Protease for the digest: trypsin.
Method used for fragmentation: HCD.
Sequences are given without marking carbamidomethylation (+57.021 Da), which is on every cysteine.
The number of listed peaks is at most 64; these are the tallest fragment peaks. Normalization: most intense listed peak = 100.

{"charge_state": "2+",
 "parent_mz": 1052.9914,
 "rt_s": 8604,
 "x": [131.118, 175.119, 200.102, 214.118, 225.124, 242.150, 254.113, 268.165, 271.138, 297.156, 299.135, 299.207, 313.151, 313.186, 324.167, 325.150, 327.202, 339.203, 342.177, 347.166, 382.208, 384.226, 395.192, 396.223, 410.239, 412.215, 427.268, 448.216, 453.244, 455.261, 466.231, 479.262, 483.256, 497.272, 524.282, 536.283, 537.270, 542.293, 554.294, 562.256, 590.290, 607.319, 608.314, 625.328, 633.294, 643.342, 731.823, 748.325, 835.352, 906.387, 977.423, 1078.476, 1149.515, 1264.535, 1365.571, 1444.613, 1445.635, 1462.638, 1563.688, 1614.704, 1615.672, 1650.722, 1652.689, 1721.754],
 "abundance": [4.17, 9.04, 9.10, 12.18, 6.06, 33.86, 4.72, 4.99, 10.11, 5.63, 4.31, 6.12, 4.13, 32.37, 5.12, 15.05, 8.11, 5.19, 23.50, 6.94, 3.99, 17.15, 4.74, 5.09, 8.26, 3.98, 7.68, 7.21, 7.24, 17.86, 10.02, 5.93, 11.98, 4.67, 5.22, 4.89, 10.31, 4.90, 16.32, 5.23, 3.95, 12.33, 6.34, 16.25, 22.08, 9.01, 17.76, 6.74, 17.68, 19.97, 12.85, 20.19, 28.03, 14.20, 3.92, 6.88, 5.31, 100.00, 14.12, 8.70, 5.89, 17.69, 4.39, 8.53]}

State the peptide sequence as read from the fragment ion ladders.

The precursor ion at m/z 1052.9914 carries charge 2+, so its neutral mass is 2103.968 Da.

Take water plus a proton (19.018) as the start and read the y series from the C-terminus:
y1 175.119: +156.101 = R
y3 347.166: +172.047 = a gap (could be D + G, in either order)
y4 448.216: +101.050 = T
y5 562.256: +114.040 = N
y6 633.294: +71.038 = A
y7 748.325: +115.031 = D
y8 835.352: +87.027 = S
y9 906.387: +71.035 = A
y10 977.423: +71.036 = A
y11 1078.476: +101.053 = T
y12 1149.515: +71.039 = A
y13 1264.535: +115.020 = perhaps D
y14 1365.571: +101.036 = T
y15 1462.638: +97.067 = P
y16 1563.688: +101.050 = T
y17 1650.722: +87.034 = S
y18 1721.754: +71.032 = A
Difference between MH+ and the last y ion: 383.22 = an open gap

Stepping through the b ions from the N-terminus, beginning from a proton (1.007):
b2 242.150: +241.143 = a gap (could be L/I + Q, in either order)
b3 313.186: +71.036 = A
b4 384.226: +71.040 = A
b5 455.261: +71.035 = A
b6 542.293: +87.032 = S
b7 643.342: +101.049 = T

Partial sequence: (241.143 Da)AAASTPT(115.020 Da)ATAASDANT(172.047 Da)R.

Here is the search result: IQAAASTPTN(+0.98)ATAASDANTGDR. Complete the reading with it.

241.143 Da is IQ, whose residues add up to 241.143.
115.020 Da is N(+0.98), whose residues add up to 115.027.
172.047 Da is GD, whose residues add up to 172.048.
The whole peptide comes to 2103.967 Da, against 2103.968 measured.

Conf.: 99%
Marked peaks:
175.119 → y1
200.102 → int QA
214.118 → int AAA
225.124 → b2-NH3
242.150 → b2
271.138 → int QAA
313.186 → b3
342.177 → int QAAA
347.166 → y3
384.226 → b4
427.268 → a5
448.216 → y4
455.261 → b5
524.282 → b6-H2O
542.293 → b6
562.256 → y5
625.328 → b7-H2O
633.294 → y6
643.342 → b7
731.823 → y15 2+
748.325 → y7
835.352 → y8
906.387 → y9
977.423 → y10
1078.476 → y11
1149.515 → y12
1264.535 → y13
1365.571 → y14
1444.613 → y15-H2O
1462.638 → y15
1563.688 → y16
1650.722 → y17
1721.754 → y18